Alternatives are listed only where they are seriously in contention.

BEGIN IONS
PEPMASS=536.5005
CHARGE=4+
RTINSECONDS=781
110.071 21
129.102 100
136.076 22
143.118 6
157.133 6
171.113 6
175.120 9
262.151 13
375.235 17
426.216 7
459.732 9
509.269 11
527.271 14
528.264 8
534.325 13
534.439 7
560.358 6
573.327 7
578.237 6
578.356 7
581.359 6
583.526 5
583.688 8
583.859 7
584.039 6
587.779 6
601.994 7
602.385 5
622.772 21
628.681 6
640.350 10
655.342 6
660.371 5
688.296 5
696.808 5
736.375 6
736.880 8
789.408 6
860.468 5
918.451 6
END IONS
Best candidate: HFEETQHTYAMQLTNHR
P(correct): 0.90
Monoisotopic mass: 2141.9701 Da
Error: +1.3 ppm
Matched intensity: 25%
Cleavages seen: 6 of 16
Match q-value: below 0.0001
Stretches of unproven order: H1-A10, N15-H16
Fragment annotation:
175.120 → y1
426.216 → y3
527.271 → y4
640.350 → y5
622.772 → b10++
688.296 → b11++
110.071 → imm. H
136.076 → imm. Y

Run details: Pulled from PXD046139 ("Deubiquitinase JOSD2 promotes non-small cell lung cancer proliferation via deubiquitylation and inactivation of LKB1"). Material from Homo sapiens was analysed. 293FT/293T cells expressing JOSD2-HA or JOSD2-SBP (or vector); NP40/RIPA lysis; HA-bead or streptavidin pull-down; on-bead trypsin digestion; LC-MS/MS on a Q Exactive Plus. Recorded for this sample: material: cell lysate affinity pull-down. The proteins were cleaved with trypsin. Spectra from Q Exactive Plus, fragmentation method HCD.